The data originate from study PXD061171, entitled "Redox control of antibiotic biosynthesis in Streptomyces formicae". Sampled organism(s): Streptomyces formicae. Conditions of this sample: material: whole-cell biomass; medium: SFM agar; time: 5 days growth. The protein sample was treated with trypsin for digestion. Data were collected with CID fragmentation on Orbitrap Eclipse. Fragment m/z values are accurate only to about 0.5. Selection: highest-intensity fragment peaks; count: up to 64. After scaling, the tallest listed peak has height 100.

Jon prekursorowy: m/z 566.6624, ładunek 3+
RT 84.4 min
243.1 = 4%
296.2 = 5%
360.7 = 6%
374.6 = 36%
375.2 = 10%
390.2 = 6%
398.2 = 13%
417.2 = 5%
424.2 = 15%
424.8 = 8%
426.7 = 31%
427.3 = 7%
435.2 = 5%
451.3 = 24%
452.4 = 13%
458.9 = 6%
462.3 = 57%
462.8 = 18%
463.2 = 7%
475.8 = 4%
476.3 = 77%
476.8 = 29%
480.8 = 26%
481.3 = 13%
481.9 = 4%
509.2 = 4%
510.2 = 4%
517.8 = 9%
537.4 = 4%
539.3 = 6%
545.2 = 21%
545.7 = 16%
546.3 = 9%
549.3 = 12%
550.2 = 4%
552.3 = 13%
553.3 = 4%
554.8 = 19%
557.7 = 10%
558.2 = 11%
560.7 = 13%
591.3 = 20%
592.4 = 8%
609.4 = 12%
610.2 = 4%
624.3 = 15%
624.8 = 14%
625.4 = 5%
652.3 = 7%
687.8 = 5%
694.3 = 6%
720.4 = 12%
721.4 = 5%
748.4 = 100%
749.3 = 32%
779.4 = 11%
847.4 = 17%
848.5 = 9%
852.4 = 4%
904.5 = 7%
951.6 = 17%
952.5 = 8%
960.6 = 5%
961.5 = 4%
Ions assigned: 374.6: b4(2+); 424.2: b5(2+); 426.7: y5(2+); 451.3: y1; 476.3: y6(2+); 480.8: b6(2+); 545.2: b7(2+); 552.3: y2; 553.3: y2 13C; 560.7: p-H2O(3+); 591.3: y3-H2O; 609.4: y3; 610.2: y3 13C; 624.3: b9(2+); 720.4: y4-H2O or a4; 748.4: b4; 749.3: b4 13C; 847.4: b5; 848.5: b5 13C; 960.6: b6; 961.5: b6 13C
Sequence: [+304.2071]-AWADVLEGTK[+304.2071] 99%
PTMs: a TMTpro tag on the N-terminus and a TMTpro tag on K10 | Molecular formula: C65[13C]14H126N14[15N]4O22 | Intensity explained: 53% | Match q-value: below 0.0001 | Stretches of unproven order: A1-D4